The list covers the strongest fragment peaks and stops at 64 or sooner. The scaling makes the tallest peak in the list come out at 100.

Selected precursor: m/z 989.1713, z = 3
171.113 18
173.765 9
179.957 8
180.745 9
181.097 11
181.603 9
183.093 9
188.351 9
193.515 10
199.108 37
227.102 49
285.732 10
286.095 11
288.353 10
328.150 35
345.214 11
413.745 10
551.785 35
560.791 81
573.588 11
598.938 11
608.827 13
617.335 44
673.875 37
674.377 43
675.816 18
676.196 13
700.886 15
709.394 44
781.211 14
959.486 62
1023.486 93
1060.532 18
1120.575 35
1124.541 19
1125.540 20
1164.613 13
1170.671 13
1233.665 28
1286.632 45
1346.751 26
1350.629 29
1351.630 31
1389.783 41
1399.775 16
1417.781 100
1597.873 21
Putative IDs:
* EALDHGLRIDILAPTPETPSMTM(+15.99)ALEK [0.50]
* EALDHGLRIDILAPTPETPSM(+15.99)TMALEK [0.35]
Localization is not certain.
Species: Flavobacterium johnsoniae
Fragment matches (first sequence):
171.113 18 internal GL
173.765 9 none
179.957 8 none
180.745 9 none
181.097 11 internal PT-H2O
181.603 9 none
183.093 9 none
188.351 9 none
193.515 10 none
199.108 37 internal PT
227.102 49 internal PE
285.732 10 none
286.095 11 none
288.353 10 none
328.150 35 internal TPE
345.214 11 none
413.745 10 none
551.785 35 b(10)-H2O^2
560.791 81 b(10)^2
573.588 11 none
598.938 11 none
608.827 13 none
617.335 44 b(11)^2
673.875 37 b(12)^2
674.377 43 b(12)^2 isotope
675.816 18 y(12)^2
676.196 13 none
700.886 15 b(13)-NH3^2
709.394 44 b(13)^2
781.211 14 none
959.486 62 y(9)-CH4SO
1023.486 93 y(9)
1060.532 18 y(10)-CH4SO
1120.575 35 b(10)
1124.541 19 y(10)
1125.540 20 y(10) isotope
1164.613 13 none
1170.671 13 none
1233.665 28 b(11)
1286.632 45 y(12)-CH4SO
1346.751 26 b(12)
1350.629 29 y(12)
1351.630 31 y(12) isotope
1389.783 41 a(13)
1399.775 16 b(13)-H2O
1417.781 100 b(13)
1597.873 21 b(15)-H2O

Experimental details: The sample was taken from Flavobacterium johnsoniae UW101. Cells fractionated into membrane, soluble and culture fluid; SDS-PAGE, 12 gel bands excised, in-gel trypsin digestion; label-free LC-MS/MS on Orbitrap Fusion Lumos. Sample conditions: strain: UW101; extract: SDS-PAGE gel bands, trypsin digest. The sample was digested using trypsin. The mass spectrometer was Orbitrap Fusion Lumos.